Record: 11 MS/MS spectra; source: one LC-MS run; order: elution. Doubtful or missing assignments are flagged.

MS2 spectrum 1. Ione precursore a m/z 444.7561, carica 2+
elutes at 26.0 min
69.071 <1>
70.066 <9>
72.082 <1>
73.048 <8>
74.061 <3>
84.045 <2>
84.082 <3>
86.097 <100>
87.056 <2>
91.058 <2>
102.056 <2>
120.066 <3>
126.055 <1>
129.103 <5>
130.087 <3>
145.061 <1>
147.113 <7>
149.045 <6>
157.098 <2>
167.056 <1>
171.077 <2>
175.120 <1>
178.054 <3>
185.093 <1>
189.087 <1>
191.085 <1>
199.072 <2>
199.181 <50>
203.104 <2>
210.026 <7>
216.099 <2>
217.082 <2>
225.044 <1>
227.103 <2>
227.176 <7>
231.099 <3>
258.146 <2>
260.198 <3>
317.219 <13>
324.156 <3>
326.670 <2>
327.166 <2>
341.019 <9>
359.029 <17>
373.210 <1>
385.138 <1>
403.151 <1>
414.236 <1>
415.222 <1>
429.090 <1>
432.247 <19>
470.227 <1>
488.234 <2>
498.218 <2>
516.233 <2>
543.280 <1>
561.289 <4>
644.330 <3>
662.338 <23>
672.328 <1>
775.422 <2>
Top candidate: LITEN[+0.9840]GIK
Probability correct: 99%
Other contenders: -
Modified residues: deamidation on N5
Precursor mass error: +1.4 ppm
Explained intensity: 70%
Taxon: Gibberella zeae
Assigned peaks: 74.06 immonium T, 84.05 immonium E-H2O, 84.08 immonium K-NH3, 86.10 immonium L/I, 102.06 immonium E, 129.10 y1-H2O+, 130.09 y1-NH3+, 147.11 y1+, 199.18 a2+, 203.10 internal TE-CO, 227.18 b2+, 231.10 internal TE, 260.20 y2+, 317.22 y3+, 414.24 y4-H2O+, 415.22 y4-NH3+, 432.25 y4+, 543.28 y5-H2O+, 561.29 y5+, 644.33 y6-H2O+, 662.34 y6+, 775.42 y7+

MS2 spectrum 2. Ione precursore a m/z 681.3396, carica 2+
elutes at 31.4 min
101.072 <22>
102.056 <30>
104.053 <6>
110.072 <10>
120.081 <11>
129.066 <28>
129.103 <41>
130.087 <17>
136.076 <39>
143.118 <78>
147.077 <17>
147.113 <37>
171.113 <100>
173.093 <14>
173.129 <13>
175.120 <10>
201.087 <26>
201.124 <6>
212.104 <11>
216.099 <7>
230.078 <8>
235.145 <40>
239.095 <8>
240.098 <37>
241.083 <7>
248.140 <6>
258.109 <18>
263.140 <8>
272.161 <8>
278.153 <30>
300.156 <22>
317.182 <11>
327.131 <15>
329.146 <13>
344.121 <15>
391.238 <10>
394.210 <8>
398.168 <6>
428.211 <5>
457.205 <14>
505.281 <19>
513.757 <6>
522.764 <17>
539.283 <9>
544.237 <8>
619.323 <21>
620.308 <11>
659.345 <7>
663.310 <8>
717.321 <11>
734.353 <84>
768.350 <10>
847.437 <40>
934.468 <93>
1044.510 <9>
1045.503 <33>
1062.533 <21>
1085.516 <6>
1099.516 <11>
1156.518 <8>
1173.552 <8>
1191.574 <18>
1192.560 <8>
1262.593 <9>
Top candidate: VAEQSINN[+0.9840]NLMK
Probability correct: 55%
Other contenders: VAEQSIN[+0.9840]NNLMK (prob. 45%)
Same sequence; the site is what is uncertain.
Taxon: Gibberella zeae
Assigned peaks (top candidate): 101.07 immonium Q, 102.06 immonium E, 104.05 immonium M, 129.10 y1-H2O+, 130.09 y1-NH3+, 143.12 a2+, 147.11 y1+, 171.11 b2+, 173.09 internal AE-CO, 173.13 internal SI-CO, 201.09 internal AE, 201.12 internal SI, 216.10 internal QS, 230.08 internal NN[+0.9840], 240.10 internal EQ-H2O, 258.11 internal EQ, 272.16 a3+, 278.15 y2+, 300.16 b3+, 329.15 internal AEQ, 344.12 internal NN[+0.9840]N, 391.24 y3+, 428.21 b4+, 457.21 internal INN[+0.9840]N, 505.28 y4+, 522.76 y9-H2O++, 620.31 y5+, 717.32 y6-NH3+, 734.35 y6+, 847.44 y7+, 934.47 y8+, 1044.51 y9-H2O+, 1045.50 y9-NH3+, 1062.53 y9+, 1173.55 y10-H2O+, 1191.57 y10+

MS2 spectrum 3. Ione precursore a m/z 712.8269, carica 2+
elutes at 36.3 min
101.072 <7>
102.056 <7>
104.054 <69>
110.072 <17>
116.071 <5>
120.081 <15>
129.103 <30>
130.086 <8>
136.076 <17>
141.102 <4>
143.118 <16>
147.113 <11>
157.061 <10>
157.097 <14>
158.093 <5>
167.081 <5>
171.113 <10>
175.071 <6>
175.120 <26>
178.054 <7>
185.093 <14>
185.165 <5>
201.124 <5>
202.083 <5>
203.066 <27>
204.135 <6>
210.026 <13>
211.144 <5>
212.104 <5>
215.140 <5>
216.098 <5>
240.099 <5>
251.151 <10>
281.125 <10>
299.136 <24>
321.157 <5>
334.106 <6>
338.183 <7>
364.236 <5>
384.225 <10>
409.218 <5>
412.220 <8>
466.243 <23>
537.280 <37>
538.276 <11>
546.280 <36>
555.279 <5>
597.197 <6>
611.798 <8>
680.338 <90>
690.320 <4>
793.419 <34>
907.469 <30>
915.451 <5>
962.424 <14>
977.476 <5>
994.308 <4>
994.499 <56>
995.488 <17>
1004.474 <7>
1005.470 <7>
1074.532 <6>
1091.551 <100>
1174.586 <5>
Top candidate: SDMPSNIE[+14.0157]AGAYR
Probability correct: 90%
Other contenders: -
Modified residues: methylation on E8
Precursor mass error: -0.7 ppm
Explained intensity: 69%
Taxon: Gibberella zeae
Assigned peaks: 104.05 immonium M, 136.08 immonium Y, 157.10 internal PS-CO, 158.09 y1-NH3+, 167.08 internal PS-H2O, 175.07 a2+, 175.12 y1+, 185.09 internal PS, 202.08 internal SN, 203.07 b2+, 281.13 internal PSN-H2O, 299.14 internal PSN, 321.16 y2-NH3+, 334.11 b3+, 338.18 y2+, 409.22 y3+, 412.22 internal PSNI, 466.24 y4+, 537.28 y5+, 546.28 y10++, 555.28 internal PSNIE[+14.0157], 611.80 y11++, 680.34 y6+, 793.42 y7+, 907.47 y8+, 977.48 y9-NH3+, 994.50 y9+, 1074.53 y10-NH3+, 1091.55 y10+

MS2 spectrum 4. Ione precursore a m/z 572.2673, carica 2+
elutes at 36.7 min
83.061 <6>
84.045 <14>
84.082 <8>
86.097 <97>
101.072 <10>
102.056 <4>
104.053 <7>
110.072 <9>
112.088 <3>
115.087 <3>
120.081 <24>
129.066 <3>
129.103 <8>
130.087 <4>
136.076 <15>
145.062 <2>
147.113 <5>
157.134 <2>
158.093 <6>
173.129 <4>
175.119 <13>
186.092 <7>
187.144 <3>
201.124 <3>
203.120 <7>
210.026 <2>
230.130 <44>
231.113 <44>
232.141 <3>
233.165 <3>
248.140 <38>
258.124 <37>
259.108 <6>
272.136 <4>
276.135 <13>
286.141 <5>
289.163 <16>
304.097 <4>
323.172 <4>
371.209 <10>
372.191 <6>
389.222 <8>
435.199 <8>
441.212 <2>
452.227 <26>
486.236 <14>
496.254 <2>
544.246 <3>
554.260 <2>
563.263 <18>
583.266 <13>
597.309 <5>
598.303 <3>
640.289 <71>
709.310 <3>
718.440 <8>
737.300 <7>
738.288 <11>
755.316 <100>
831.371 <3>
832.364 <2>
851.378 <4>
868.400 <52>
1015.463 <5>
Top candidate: QFLN[+0.9840]GMYGGR
Probability correct: 99%
Other contenders: -
Modified residues: deamidation on N4
Precursor mass error: +1.9 ppm
Explained intensity: 76%
Taxon: Gibberella zeae
Assigned peaks: 84.05 immonium Q-NH3, 86.10 immonium L/I, 101.07 a1+, 104.05 immonium M, 112.09 immonium R-NH3, 120.08 immonium F, 136.08 immonium Y, 158.09 y1-NH3+, 175.12 y1+, 232.14 y2+, 248.14 a2+, 258.12 b2-H2O+, 259.11 b2-NH3+, 272.14 y3-NH3+, 276.14 b2+, 286.14 internal LN[+0.9840]G, 289.16 y3+, 304.10 internal N[+0.9840]GM, 371.21 b3-H2O+, 372.19 b3-NH3+, 389.22 b3+, 435.20 y4-NH3+, 452.23 y4+, 486.24 b4-H2O+, 544.25 b5-NH3+, 563.26 prec-H2O++, 583.27 y5+, 640.29 y6+, 738.29 y7-NH3+, 755.32 y7+, 851.38 y8-NH3+, 868.40 y8+, 1015.46 y9+

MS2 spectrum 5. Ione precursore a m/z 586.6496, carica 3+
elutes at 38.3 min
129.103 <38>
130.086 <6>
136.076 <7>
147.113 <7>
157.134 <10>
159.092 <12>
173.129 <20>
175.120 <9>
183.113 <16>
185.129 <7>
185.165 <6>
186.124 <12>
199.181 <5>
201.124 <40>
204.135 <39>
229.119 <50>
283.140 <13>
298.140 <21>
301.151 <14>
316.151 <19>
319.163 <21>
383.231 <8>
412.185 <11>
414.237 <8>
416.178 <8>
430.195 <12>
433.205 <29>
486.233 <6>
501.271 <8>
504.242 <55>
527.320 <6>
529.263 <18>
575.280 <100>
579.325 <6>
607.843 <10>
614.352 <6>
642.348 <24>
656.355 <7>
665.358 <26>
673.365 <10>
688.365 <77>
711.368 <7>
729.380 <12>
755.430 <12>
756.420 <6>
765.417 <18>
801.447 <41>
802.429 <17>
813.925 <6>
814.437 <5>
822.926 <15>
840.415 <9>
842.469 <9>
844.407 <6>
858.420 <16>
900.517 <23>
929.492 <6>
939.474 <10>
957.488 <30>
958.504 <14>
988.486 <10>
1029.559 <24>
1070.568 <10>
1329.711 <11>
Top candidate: IDSLN[+0.9840]GKEVILAANDGK
Probability correct: 99%
Other contenders: -
Modified residues: deamidation on N5
Precursor mass error: +3.6 ppm
Explained intensity: 77%
Assigned peaks: 129.10 y1-H2O+, 130.09 y1-NH3+, 147.11 y1+, 157.13 internal LA-CO, 185.13 internal LA, 186.12 y2-H2O+, 201.12 a2+, 204.14 y2+, 229.12 b2+, 298.14 b3-H2O+, 301.15 y3-H2O+, 316.15 b3+, 319.16 y3+, 414.24 internal LN[+0.9840]GK, 416.18 y4-NH3+, 430.20 internal N[+0.9840]GKE, 433.21 y4+, 486.23 y5-H2O+, 504.24 y5+, 575.28 y6+, 579.33 y11++, 607.84 y12++, 656.36 y13-H2O++, 665.36 y13++, 688.37 y7+, 711.37 b7-H2O+, 729.38 b7+, 765.42 y15++, 801.45 y8+, 813.93 y16-H2O++, 822.93 y16++, 840.42 b8-H2O+, 858.42 b8+, 900.52 y9+, 929.49 a9+, 939.47 b9-H2O+, 957.49 b9+, 1029.56 y10+, 1070.57 b10+, 1329.71 y13+

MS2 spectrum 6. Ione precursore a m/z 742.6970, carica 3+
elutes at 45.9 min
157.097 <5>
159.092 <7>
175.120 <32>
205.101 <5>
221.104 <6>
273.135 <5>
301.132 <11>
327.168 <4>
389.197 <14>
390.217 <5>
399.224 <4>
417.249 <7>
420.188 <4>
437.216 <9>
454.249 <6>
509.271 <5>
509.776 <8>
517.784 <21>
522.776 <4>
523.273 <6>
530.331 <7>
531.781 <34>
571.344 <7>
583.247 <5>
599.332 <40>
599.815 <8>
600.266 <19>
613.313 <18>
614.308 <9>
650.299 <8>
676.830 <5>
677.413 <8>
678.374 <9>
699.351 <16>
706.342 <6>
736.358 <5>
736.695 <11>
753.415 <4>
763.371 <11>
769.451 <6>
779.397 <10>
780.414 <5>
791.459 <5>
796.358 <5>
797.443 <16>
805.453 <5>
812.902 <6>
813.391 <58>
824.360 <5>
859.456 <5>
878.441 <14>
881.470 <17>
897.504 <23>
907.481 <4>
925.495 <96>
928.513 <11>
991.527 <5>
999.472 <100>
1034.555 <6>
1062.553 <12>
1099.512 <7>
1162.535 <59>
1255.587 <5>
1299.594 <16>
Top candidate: TMRPLPTQHYWNVYFDR selected as M+2
Probability correct: 99%
Other contenders: -
Modified residues: none
Explained intensity: 76%
Taxon: Gibberella zeae
Assigned peaks: 159.09 immonium W, 175.12 y1+, 205.10 a2+, 273.14 internal HY-CO, 301.13 internal HY, 327.17 internal PTQ, 389.20 b3+, 390.22 b7-H2O++, 399.22 b7++, 420.19 y3-NH3+, 437.22 y3+, 454.25 b8-H2O++, 522.78 b9-H2O++, 523.27 b9-NH3++, 531.78 b9++, 571.34 a5+, 583.25 y4-NH3+, 599.33 b5+, 613.31 b10++, 650.30 y9++, 678.37 b6-H2O+, 699.35 y5+, 736.36 prec-NH3+++, 736.70 prec-NH3+++ isotope, 763.37 b12++, 780.41 b7-NH3+, 796.36 y6-NH3+, 797.44 b7+, 812.90 b13++, 813.39 y6+, 897.50 a8+, 907.48 b8-H2O+, 925.50 b8+, 999.47 y7+, 1034.56 a9+, 1062.55 b9+, 1162.54 y8+, 1299.59 y9+

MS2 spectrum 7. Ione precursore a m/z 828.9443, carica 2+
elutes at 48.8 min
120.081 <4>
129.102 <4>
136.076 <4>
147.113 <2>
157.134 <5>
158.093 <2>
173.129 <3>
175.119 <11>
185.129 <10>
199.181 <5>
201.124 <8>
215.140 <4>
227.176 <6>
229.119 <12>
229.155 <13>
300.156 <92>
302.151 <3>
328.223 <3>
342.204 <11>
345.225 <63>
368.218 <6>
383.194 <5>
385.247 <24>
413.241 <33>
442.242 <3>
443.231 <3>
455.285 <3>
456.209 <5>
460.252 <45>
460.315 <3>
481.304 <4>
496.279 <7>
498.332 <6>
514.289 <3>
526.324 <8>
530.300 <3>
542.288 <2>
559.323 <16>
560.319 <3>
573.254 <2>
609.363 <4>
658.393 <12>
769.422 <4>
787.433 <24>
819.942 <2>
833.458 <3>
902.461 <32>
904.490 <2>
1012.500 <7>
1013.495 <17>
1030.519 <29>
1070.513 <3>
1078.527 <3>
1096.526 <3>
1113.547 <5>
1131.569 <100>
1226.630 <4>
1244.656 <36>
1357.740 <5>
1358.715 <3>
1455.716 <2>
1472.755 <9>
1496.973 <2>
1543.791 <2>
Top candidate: IADLLTQDEVVN[+0.9840]GLR
Probability correct: 99%
Other contenders: -
Modified residues: deamidation on N12
Precursor mass error: +0.6 ppm
Explained intensity: 86%
Taxon: Gibberella zeae
Assigned peaks: 157.13 a2+, 158.09 y1-NH3+, 175.12 y1+, 185.13 b2+, 199.18 internal LL-CO, 201.12 internal DL-CO, 215.14 internal LT, 227.18 internal LL, 229.12 internal DL, 300.16 b3+, 328.22 internal LLT, 342.20 internal DLL, 345.23 y3+, 385.25 a4+, 413.24 b4+, 442.24 y4-H2O+, 460.25 y4+, 498.33 a5+, 526.32 b5+, 559.32 y5+, 609.36 b6-H2O+, 658.39 y6+, 769.42 y7-H2O+, 787.43 y7+, 819.94 prec-H2O++, 902.46 y8+, 1012.50 y9-H2O+, 1013.50 y9-NH3+, 1030.52 y9+, 1113.55 y10-H2O+, 1131.57 y10+, 1244.66 y11+, 1357.74 y12+, 1472.76 y13+, 1543.79 y14+

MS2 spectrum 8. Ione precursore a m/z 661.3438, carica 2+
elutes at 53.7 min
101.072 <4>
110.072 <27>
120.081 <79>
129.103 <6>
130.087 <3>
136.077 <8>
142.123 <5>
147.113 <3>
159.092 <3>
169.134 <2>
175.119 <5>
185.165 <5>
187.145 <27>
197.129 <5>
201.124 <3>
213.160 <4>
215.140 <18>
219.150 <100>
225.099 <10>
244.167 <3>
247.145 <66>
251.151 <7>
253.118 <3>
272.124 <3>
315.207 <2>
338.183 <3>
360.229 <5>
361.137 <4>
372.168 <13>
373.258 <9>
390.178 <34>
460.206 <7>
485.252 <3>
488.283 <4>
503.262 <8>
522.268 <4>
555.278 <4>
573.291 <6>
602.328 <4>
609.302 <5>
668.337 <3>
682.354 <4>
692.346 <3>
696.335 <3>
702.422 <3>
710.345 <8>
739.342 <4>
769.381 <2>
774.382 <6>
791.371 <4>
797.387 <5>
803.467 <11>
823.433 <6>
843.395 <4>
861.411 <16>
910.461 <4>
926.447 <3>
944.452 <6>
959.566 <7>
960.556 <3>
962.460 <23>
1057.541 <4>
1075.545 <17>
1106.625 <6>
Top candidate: FVITSGDVIHSF
Probability correct: 99%
Other contenders: -
Modified residues: none
Precursor mass error: +1.2 ppm
Explained intensity: 75%
Taxon: Gibberella zeae
Assigned peaks: 110.07 immonium H, 120.08 immonium F, 185.17 internal VI-CO, 187.15 internal IT-CO, 197.13 internal IT-H2O, 213.16 internal VI, 215.14 internal IT, 219.15 a2+, 225.10 internal HS, 247.15 b2+, 251.15 internal IH, 253.12 y2+, 272.12 internal GDV, 338.18 internal IHS, 360.23 b3+, 361.14 internal TSGD, 372.17 y3-H2O+, 390.18 y3+, 485.25 y4-H2O+, 503.26 y4+, 602.33 y5+, 774.38 y7+, 843.40 y8-H2O+, 861.41 y8+, 944.45 y9-H2O+, 962.46 y9+, 1057.54 y10-H2O+, 1075.55 y10+

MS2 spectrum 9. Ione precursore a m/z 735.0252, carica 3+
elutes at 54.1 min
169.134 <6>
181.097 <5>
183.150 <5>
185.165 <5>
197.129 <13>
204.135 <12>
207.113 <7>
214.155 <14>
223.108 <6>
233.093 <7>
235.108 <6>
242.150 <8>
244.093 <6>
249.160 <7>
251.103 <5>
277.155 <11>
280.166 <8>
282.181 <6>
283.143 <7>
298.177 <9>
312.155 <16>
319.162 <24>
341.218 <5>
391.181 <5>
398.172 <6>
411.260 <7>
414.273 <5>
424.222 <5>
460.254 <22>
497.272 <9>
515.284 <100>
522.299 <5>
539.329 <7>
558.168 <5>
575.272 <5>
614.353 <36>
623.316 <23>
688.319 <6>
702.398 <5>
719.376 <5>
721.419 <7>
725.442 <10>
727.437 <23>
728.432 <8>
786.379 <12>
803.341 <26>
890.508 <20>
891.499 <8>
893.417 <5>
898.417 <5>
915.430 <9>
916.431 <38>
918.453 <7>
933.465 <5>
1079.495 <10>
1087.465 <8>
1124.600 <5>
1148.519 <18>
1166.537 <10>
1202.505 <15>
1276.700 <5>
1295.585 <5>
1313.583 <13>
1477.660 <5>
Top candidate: QIPTVLSYVDGDEYYGGQAK
Probability correct: 90%
Other contenders: -
Modified residues: none
Precursor mass error: +2.6 ppm
Explained intensity: 20%
Taxon: Gibberella zeae
Assigned peaks: 214.16 a2+, 242.15 b2+, 312.16 y6++, 460.25 y5+, 522.30 b5-NH3+, 539.33 b5+, 623.32 y6+, 721.42 b7-H2O+, 786.38 y7+, 915.43 y8+, 1087.47 y10+, 1202.51 y11+
Probable co-eluting peptide: KVEESDDIYSFYLVPVDGK (3+, m/z 735.03): 204.14 y2+, 319.16 y3+, 515.28 y5+, 614.35 y6+, 688.32 b6+, 727.44 y7+, 803.34 b7+, 916.43 b8+, 1079.50 b9+, 1124.60 y10+

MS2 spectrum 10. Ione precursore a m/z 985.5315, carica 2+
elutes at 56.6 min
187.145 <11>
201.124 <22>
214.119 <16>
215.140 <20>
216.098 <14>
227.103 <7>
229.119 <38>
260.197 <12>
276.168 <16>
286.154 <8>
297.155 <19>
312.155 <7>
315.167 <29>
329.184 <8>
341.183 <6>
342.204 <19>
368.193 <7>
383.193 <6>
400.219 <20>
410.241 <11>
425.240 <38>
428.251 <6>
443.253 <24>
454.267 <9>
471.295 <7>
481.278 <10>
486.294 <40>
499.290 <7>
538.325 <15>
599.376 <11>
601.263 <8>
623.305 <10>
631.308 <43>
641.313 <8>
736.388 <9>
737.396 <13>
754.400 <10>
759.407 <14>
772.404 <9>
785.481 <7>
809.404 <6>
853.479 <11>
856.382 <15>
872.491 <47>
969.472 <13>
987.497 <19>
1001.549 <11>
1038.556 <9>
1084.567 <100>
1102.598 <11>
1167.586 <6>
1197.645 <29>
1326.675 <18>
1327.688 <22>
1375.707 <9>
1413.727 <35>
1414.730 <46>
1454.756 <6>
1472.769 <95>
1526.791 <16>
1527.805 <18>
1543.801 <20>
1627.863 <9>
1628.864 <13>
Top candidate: DLLTLSELPDLKPEETR selected as M+1
Probability correct: 99%
Other contenders: -
Modified residues: none
Explained intensity: 55%
Taxon: Gibberella zeae
Assigned peaks: 187.15 internal LT-CO, 201.12 a2+, 215.14 internal LT, 227.10 internal PE, 229.12 b2+, 276.17 y2+, 342.20 b3+, 425.24 b4-H2O+, 443.25 b4+, 454.27 internal PDLK, 538.33 b5-H2O+, 631.31 y5+, 754.40 b7-H2O+, 759.41 y6+, 772.40 b7+, 872.49 y7+, 1084.57 y9+, 1197.65 y10+, 1326.68 y11+, 1327.69 y11+ isotope, 1413.73 y12+, 1414.73 y12+ isotope, 1526.79 y13+, 1527.81 y13+ isotope, 1627.86 y14+, 1628.86 y14+ isotope

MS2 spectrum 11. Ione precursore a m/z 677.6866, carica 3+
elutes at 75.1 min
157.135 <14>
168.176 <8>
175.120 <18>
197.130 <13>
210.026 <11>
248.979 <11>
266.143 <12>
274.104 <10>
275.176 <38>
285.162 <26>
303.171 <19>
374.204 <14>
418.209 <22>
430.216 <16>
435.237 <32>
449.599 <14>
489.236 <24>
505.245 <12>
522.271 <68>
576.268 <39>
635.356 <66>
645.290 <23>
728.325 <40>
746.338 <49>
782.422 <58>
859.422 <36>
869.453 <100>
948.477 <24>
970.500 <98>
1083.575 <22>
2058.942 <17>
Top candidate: [+42.0106]-LFADSSTIAITSFISPYR
Probability correct: 90%
Other contenders: -
Modified residues: acetylation on the N-terminus
Precursor mass error: +0.9 ppm
Explained intensity: 84%
Taxon: Gibberella zeae
Assigned peaks: 175.12 y1+, 274.10 internal ADS, 275.18 a2+, 285.16 b2-H2O+, 303.17 b2+, 374.20 b3+, 418.21 y3-NH3+, 435.24 y3+, 489.24 b4+, 505.25 y4-NH3+, 522.27 y4+, 576.27 b5+, 635.36 y5+, 645.29 b6-H2O+, 746.34 b7-H2O+, 782.42 y6+, 859.42 b8-H2O+, 869.45 y7+, 948.48 b9+, 970.50 y8+, 1083.58 y9+

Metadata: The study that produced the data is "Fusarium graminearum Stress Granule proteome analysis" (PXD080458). Organism of origin: Fusarium graminearum. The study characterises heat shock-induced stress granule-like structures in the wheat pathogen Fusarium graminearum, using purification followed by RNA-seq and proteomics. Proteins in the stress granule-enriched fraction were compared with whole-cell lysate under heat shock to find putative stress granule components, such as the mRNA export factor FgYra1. Conditions of this sample: extract: stress granule-enriched fraction. Proteins were digested with trypsin. The peptides were measured on Q Exactive.